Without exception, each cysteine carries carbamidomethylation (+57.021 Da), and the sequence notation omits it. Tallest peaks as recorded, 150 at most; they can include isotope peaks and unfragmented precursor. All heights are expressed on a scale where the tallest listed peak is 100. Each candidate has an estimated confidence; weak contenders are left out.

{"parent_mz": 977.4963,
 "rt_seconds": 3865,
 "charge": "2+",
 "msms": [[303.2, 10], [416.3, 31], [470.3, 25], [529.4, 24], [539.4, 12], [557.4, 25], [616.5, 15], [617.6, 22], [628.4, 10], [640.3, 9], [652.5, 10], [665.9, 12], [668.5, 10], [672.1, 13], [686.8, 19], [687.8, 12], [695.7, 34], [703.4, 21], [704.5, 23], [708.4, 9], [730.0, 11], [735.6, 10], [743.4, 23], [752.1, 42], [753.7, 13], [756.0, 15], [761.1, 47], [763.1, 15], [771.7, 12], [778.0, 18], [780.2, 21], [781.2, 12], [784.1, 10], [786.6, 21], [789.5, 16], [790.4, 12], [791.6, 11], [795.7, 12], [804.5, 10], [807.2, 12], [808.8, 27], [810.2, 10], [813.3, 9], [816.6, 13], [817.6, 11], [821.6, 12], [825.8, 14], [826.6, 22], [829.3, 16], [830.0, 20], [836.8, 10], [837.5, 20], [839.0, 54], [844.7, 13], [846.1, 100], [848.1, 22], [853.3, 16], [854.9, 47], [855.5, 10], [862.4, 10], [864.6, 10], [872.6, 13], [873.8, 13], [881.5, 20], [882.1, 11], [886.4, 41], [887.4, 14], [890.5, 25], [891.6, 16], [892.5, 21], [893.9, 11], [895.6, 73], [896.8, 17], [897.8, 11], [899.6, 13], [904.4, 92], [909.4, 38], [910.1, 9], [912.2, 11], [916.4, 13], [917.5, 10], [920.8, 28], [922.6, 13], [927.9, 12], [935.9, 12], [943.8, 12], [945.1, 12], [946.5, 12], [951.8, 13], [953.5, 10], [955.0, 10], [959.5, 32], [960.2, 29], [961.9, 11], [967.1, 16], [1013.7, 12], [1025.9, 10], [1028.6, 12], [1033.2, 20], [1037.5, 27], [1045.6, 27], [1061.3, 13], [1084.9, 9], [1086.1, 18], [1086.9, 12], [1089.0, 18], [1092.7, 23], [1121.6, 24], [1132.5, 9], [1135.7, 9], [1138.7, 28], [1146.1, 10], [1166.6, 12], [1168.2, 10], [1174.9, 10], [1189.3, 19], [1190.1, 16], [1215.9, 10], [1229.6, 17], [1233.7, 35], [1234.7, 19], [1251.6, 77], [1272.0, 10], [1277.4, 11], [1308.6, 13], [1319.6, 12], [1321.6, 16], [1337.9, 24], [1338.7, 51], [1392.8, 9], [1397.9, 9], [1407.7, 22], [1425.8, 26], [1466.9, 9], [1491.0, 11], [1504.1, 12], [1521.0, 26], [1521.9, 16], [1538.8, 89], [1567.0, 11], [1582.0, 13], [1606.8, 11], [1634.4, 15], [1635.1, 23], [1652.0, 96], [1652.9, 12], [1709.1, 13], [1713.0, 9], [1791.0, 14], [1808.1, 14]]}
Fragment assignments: y3 +GVQ (303.2) | y4 +I (416.3) | y5 +I (529.4) | y6 +S (616.5) | y7 +S (703.4) | y8 +L (816.6) | y10 +KT (1045.6) | y11 +E (1174.9) | y12 +Y (1337.9) | y13 +E (1466.9) | y14 +D (1582.0) | y15 +M (1713.0) | b7 (909.4) | b8 +K (1037.5) | b10 +TL (1251.6) | b11 +S (1338.7) | b12 +S (1425.8) | b13 +I (1538.8) | b14 +I (1652.0) | b15 +G (1709.1) | b15++ (854.9) | b16 +V (1808.1) | b4-H2O (470.3) | b7-NH3 (892.5) | b9-NH3 (1121.6) | b10-H2O (1233.7) | b12-H2O (1407.7) | b16-NH3 (1791.0) | a7 (881.5) | b10-H2O isotope (1234.7) | b14 isotope (1652.9)
Match: QLMDEYEKTLSSIIGVQ
Chance of being right: 99%
Modifications: none
Theoretical neutral mass: 1952.9765 Da
Precursor mass error: +0.8 ppm
Intensity explained: 30%
Bond coverage: 15 of 16
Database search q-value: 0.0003
Source protein: UTP--glucose-1-phosphate uridylyltransferase (gtaB, Q05852)
Position in protein: 144-160
Neutral mass: 1952.978 Da
Residues whose order the peaks leave open: Q1-L2

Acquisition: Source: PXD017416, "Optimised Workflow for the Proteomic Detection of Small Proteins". The sample was taken from Bacillus subtilis subsp. subtilis str. 168. Recorded for this sample: strain: 168 trp+; material: cells (intracellular proteins); extract: Arg-C digest; method: LTQ Orbitrap Elite, CID. Fragmentation: CID. Expect fragment mass errors of up to 0.5 m/z.